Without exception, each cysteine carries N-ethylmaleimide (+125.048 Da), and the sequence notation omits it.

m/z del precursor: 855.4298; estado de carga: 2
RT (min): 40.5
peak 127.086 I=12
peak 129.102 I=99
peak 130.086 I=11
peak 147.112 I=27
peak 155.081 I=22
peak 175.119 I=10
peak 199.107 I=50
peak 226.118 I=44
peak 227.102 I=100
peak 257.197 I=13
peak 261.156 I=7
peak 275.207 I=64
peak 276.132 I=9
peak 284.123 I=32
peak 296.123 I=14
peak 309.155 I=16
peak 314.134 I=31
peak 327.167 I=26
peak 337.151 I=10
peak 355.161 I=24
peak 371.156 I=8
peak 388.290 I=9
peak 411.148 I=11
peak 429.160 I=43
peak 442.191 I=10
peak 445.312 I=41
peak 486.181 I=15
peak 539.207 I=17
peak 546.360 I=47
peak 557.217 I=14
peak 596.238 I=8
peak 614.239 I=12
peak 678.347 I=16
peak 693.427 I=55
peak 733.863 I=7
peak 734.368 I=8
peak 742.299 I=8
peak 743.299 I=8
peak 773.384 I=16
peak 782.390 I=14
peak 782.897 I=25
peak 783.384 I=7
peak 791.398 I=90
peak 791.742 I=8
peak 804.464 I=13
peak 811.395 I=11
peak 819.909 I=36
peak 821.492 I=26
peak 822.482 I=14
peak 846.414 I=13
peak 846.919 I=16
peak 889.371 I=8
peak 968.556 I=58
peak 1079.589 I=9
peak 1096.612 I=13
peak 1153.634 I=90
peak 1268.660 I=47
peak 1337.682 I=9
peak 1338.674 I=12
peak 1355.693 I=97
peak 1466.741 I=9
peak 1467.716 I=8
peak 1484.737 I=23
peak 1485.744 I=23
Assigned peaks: 147.11 y1 +K, 275.21 y2 +K, 388.29 y3 +I, 445.31 y4 +G, 546.36 y5 +T, 693.43 y6 +F, 821.49 y7 +Q, 968.56 y8 +F, 1096.61 y9 +Q, 1153.63 y10 +G, 1268.66 y11 +D, 1355.69 y12 +S, 678.35 y12^2, 1484.74 y13 +E, 791.40 y14^2 +P, 819.91 y15^2 +G, 226.12 b3 +AGP, 355.16 b4 +E, 442.19 b5 +S, 557.22 b6 +D, 614.24 b7 +G, 742.30 b8 +Q, 889.37 b9 +F, 129.10 y1-18, 130.09 y1-17, 257.20 y2-18, 804.46 y7-17, 1079.59 y9-17, 1337.68 y12-18, 1338.67 y12-17, 1467.72 y13-17, 733.86 y13-18^2, 811.40 y15-17^2, 337.15 b4-18, 539.21 b6-18, 327.17 a4, 846.41 parent-18^2, 846.92 parent-17^2, 127.09 GP-28 internal, 155.08 GP internal, 199.11 PE-28 internal, 227.10 PE internal, 276.13 QF internal, 284.12 GPE internal, 296.12 PES-18 internal, 314.13 PES internal, 371.16 GPES internal, 429.16 PESD internal, 486.18 PESDG internal, 734.37 y13-18^2 M+1, 1485.74 y13 M+1
Rank 1: AGPESDGQFQFTGIKK, secure
Mods: none; Elemental formula: C76H116N20O25; Monoisotopic mass: 1708.8420 Da; Intensity explained: 91%; Bonds covered: 15 of 15; Order not fixed by the main ion series: none

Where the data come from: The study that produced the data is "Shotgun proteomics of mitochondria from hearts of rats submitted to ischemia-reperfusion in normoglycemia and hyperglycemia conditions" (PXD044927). Sampled organism(s): Rattus norvegicus. Conditions of this sample: material: cardiac mitochondria; treatment: ex vivo ischemia-reperfusion; medium: hyperglycemic Krebs-Henseleit buffer. The digestion used trypsin. Instrument = Q Exactive HF.